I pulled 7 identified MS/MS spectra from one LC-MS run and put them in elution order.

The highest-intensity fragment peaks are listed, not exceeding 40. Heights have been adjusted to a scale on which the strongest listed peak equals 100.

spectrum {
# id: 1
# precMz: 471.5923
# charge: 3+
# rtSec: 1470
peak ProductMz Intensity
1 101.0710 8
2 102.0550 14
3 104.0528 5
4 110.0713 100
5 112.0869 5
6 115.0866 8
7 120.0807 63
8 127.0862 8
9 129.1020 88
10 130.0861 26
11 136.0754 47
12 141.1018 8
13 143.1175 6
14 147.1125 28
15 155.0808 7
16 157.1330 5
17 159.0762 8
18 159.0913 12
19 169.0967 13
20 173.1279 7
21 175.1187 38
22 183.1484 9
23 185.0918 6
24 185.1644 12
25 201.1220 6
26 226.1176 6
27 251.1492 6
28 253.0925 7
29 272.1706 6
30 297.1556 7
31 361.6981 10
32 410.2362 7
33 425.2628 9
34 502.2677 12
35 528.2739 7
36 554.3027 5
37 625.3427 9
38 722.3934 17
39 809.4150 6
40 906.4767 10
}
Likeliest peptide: LPAAGPPSPAEHLR
Conf.: almost certain, 99%
Other candidates: none close
Molecular formula: C63H101N19O18
Mass error: -1.5 ppm
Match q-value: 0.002
Peaks accounted for:
imm. E 102.0550
imm. H 110.0713
imm. R-NH3 112.0869
y1 175.1187
a2 183.1484
int(AGP) 226.1176
int(PAAG) 297.1556
y6++ 361.6981
b5 410.2362
y3 425.2628
y9++ 502.2677
y4 554.3027
y5 625.3427
y6 722.3934
y7 809.4150
y8 906.4767

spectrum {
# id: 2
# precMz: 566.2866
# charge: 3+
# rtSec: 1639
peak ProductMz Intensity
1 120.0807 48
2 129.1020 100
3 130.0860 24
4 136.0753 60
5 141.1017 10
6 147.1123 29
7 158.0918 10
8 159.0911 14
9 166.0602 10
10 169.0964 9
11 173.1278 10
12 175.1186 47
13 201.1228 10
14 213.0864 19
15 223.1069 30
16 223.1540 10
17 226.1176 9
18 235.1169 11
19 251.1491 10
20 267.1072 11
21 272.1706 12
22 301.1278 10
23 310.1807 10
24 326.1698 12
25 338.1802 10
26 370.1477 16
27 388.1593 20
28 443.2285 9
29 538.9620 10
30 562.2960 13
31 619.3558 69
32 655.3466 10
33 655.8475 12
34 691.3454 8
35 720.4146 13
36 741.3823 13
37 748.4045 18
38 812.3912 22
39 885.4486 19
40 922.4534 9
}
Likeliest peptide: SYHPDIVHEPAIYR
Conf.: highly likely, 90%
Other candidates: none close
Molecular formula: C78H113N21O22
Mass error: +0.6 ppm
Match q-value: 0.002
Peaks accounted for:
imm. Y 136.0753
int(PA-CO) 141.1017
y1-NH3 158.0918
int(PA) 169.0964
y1 175.1186
int(PD) 213.0864
a2 223.1069
int(HP) 235.1169
int(HE) 267.1072
int(YH) 301.1278
y5++ 310.1807
int(PDI) 326.1698
y2 338.1802
b3-H2O 370.1477
b3 388.1593
y7++ 443.2285
int(PDIVH) 562.2960
y5 619.3558
y11++ 655.3466
y11++ iso1 655.8475
y6 748.4045
b7 812.3912
y7 885.4486

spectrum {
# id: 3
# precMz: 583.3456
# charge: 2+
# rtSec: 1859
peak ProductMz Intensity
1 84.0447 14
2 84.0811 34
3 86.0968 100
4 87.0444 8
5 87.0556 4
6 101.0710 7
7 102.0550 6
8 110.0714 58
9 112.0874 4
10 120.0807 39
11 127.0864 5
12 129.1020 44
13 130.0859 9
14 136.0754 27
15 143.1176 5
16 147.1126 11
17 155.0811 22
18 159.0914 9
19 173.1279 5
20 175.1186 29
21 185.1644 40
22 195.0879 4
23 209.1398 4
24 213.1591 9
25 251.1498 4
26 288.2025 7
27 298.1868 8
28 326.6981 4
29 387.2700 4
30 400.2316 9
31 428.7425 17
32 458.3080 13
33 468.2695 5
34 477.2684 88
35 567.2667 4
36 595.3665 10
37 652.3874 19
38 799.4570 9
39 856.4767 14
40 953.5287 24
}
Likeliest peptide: VIPGFGHAVLR
Conf.: almost certain, 99%
Other candidates: none close
Molecular formula: C55H88N16O12
Mass error: -0.1 ppm
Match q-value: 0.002
Peaks accounted for:
imm. L/I 86.0968
imm. H 110.0714
imm. R-NH3 112.0874
imm. F 120.0807
int(PG-CO) 127.0864
int(PG) 155.0811
y1 175.1186
a2 185.1644
int(GH) 195.0879
b2 213.1591
y2 288.2025
y5++ 298.1868
y6++ 326.6981
y3 387.2700
y7++ 400.2316
y8++ 428.7425
y4 458.3080
y9++ 477.2684
int(PGFGHA) 567.2667
y5 595.3665
y6 652.3874
y7 799.4570
y8 856.4767
y9 953.5287

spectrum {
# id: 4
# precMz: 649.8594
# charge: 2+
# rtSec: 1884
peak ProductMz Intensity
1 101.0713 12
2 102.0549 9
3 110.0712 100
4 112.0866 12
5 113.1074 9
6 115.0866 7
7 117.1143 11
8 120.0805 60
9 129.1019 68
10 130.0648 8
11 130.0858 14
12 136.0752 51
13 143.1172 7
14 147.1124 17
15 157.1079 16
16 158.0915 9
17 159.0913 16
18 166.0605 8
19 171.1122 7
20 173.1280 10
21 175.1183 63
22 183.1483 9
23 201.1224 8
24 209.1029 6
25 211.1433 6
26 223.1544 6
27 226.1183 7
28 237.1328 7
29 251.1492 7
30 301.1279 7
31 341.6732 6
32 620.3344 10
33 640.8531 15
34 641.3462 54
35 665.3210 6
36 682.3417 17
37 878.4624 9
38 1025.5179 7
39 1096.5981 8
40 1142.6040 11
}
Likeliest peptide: RPQWNPVFVR
Conf.: highly likely, 85%
Other candidates: none close
Molecular formula: C61H91N19O13
Mass error: -0.1 ppm
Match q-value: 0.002
Peaks accounted for:
imm. Q 101.0713
imm. R-NH3 112.0866
imm. F 120.0805
y1-H2O 157.1079
y1-NH3 158.0915
imm. W 159.0913
y1 175.1183
b2-NH3 237.1328
b5++ 341.6732
precursor-H2O++ 640.8531
precursor-NH3++ 641.3462
b5-NH3 665.3210
b5 682.3417
b7 878.4624
b8 1025.5179
y9 1142.6040

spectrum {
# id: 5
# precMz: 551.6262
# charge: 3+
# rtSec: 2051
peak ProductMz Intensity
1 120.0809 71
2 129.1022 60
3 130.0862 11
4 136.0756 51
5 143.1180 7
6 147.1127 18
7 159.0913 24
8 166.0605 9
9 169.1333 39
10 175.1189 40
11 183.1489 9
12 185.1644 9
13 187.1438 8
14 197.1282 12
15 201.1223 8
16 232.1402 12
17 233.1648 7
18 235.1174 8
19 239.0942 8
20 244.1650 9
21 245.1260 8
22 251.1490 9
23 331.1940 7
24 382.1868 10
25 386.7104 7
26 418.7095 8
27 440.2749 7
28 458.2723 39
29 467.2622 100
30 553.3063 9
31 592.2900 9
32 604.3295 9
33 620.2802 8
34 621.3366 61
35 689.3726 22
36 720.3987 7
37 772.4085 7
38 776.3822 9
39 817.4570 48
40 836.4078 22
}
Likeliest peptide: FPHPPLM[Oxidation]PVYPVSR
Conf.: almost certain, 98%
Other candidates: none close
Molecular formula: C79H117N19O18S
Mass error: +1.4 ppm
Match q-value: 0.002
Peaks accounted for:
imm. F 120.0809
imm. Y 136.0756
int(PV-CO) 169.1333
y1 175.1189
int(PV) 197.1282
int(PH) 235.1174
b2 245.1260
b3 382.1868
b7++ 418.7095
y4 458.2723
y5 621.3366
b6 689.3726
y6 720.3987
b7-CH4SO 772.4085
y7 817.4570
b7 836.4078

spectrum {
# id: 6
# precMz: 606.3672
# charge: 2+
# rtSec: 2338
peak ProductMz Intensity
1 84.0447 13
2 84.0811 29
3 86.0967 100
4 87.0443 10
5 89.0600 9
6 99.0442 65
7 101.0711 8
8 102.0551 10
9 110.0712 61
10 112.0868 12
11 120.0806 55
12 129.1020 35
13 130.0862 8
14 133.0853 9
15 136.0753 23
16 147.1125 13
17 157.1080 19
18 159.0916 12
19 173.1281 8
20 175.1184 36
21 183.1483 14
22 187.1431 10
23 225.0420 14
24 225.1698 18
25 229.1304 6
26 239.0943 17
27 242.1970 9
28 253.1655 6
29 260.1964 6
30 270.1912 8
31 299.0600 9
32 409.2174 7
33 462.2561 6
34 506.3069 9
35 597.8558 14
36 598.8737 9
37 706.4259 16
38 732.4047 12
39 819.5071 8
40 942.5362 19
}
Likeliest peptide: RIPIPELFAR
Conf.: almost certain, 99%
Other candidates: none close
Molecular formula: C57H94N16O13
Mass error: +1.0 ppm
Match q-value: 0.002
Peaks accounted for:
imm. E-H2O 84.0447
imm. L/I 86.0967
imm. E 102.0551
imm. R-NH3 112.0868
imm. F 120.0806
y1-H2O 157.1080
y1 175.1184
y2-NH3 229.1304
a2 242.1970
b2-NH3 253.1655
b2 270.1912
y4 506.3069
precursor-NH3++ 597.8558
b6 706.4259
y6 732.4047
b7 819.5071
y8 942.5362

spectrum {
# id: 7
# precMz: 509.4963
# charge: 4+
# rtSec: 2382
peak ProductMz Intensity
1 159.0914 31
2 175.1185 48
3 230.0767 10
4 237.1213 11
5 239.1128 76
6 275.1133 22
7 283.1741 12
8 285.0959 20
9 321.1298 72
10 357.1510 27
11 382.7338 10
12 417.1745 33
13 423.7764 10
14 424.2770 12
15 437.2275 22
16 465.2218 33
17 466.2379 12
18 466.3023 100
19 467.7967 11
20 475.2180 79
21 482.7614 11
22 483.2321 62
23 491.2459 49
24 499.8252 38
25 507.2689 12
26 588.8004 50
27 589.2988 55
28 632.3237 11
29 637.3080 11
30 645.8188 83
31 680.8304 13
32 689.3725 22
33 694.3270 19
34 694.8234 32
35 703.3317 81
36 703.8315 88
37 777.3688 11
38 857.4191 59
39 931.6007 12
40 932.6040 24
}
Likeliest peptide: HTPFFDNYRPQFYFR
Conf.: almost certain, 99%
Other candidates: none close
Molecular formula: C99H127N25O23
Mass error: +1.2 ppm
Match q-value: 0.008
Peaks accounted for:
y1 175.1185
int(DN) 230.0767
b2 239.1128
b4-H2O 465.2218
b4 483.2321
y7++ 507.2689
y8++ 588.8004
y8++ iso1 589.2988
y4 632.3237
y9-NH3++ 637.3080
y9++ 645.8188
y10-H2O++ 694.3270
y10-NH3++ 694.8234
y10++ 703.3317
y10++ iso1 703.8315
y6 857.4191

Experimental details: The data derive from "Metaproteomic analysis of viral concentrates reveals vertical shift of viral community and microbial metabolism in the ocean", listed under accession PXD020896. Protease: trypsin. The instrument was Q Exactive, and the fragmentation method was HCD.